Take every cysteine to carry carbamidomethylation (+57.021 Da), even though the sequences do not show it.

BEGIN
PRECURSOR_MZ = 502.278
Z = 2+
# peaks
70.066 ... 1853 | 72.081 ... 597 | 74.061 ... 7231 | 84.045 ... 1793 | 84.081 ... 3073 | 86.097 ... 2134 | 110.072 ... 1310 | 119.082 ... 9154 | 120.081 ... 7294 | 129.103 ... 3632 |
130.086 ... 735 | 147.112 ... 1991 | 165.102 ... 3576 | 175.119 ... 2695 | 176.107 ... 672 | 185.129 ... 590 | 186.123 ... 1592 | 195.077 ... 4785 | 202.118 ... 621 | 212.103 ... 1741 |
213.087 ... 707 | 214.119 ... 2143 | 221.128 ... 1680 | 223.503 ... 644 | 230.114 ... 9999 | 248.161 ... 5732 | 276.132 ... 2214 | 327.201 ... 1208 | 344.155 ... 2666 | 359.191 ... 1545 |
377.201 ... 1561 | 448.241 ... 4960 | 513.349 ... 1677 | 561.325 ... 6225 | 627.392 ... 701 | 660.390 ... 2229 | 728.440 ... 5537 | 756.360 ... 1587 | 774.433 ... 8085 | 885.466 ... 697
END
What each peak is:
230.11	b2
774.43	y7
74.06	a1
561.33	y5
248.16	y2
448.24	y4
129.10	y1-H2O
84.08	immonium K-NH3
344.16	b3
660.39	y6
214.12	internal NV
86.10	immonium L/I
147.11	y1
84.05	immonium E-H2O
212.10	b2-H2O
186.12	internal NV-CO
377.20	y3
359.19	y3-H2O
327.20	internal NVI
130.09	y1-NH3
213.09	b2-NH3
885.47	y8-NH3
202.12	a2
72.08	immonium V
185.13	internal IA
Peptide candidates:
  TQNVIAETK, 90%
Molecular formula: C42H74N12O16
Theoretical neutral mass: 1002.5346 Da
Share of listed intensity explained: 62%
Bonds covered: 7 of 8
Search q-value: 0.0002

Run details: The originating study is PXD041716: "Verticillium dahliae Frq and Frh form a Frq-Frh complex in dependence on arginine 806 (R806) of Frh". Sample: Verticillium dahliae JR2. Sample details: strain: JR2; material: mycelium; medium: simulated xylem medium; time: 2 days; extract: GFP pull-down eluate. Enzymatic digestion was performed using trypsin. The instrument was Q Exactive HF. Processing: isotope clusters collapsed and converted to charge 1; other peaks left as measured.